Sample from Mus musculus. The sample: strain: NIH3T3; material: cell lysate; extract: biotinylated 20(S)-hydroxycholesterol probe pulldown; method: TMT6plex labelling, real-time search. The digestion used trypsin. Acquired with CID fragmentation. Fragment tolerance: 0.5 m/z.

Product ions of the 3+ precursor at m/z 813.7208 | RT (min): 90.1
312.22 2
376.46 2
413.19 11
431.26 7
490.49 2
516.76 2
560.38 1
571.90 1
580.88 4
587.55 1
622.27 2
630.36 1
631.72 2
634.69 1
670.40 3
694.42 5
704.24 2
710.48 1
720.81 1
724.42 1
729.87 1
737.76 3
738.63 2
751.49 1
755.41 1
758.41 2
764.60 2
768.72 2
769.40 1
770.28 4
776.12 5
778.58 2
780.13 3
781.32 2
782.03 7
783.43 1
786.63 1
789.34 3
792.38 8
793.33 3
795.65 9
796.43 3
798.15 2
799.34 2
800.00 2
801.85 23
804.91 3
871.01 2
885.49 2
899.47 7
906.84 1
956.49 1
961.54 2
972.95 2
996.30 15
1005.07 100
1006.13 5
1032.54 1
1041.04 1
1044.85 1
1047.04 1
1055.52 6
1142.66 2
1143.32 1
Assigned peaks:
376.46  y1
413.19  b4-H2O
431.26  b4
580.88  y7 2+
694.42  y10 2+
871.01  y14 2+
899.47  y15 2+
996.30  y17-H2O 2+
1005.07  y17 2+
1055.52  y18 2+
Top candidate: (+42.01)-ADTTPNGPQGAGAVQFM(+15.99)M(+15.99)TNK(+229.16) 0.99
Mods: acetylation on the N-terminus, oxidation on M17, oxidation on M18 and a TMT 6/10/11-plex tag on K21
Precursor mass error: -0.1 ppm
Intensity explained: 53%
Bonds covered: 7 of 20
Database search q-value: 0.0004
Source protein: Transmembrane protein 33 (Tmem33, Q9CR67)
Residues: 2-22
Protein's organism: Mus musculus
Measured neutral mass: 2438.141 Da